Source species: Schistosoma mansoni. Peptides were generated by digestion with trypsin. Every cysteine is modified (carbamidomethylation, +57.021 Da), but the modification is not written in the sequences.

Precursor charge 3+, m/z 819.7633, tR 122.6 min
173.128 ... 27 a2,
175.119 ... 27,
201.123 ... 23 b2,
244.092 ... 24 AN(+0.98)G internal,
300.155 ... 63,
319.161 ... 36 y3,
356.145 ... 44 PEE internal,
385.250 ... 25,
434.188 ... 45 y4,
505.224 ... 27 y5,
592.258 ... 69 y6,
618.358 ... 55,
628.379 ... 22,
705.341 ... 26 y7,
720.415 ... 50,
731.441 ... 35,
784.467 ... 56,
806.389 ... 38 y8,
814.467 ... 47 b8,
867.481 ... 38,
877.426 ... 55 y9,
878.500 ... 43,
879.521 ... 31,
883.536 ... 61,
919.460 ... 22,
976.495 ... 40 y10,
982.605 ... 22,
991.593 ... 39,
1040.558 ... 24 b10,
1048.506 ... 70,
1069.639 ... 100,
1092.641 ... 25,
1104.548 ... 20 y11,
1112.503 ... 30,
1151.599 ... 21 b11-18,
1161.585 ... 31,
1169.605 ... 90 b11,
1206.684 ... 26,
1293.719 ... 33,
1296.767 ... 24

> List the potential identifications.
  SLSKPISTPEEIAQVATISAN(+0.98)GDK [firm, 99%]

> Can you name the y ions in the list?
y3, y4, y5, y6, y7, y8, y9, y10 and y11.

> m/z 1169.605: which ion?
What appears at m/z 1169.605 is b11, namely the first 11 residues (SLSKPISTPEE), charge 1+.

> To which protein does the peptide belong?
Heat shock protein HSP60, putative (A0A3Q0KC41), residues 155 to 178 (shared; other genes: 1).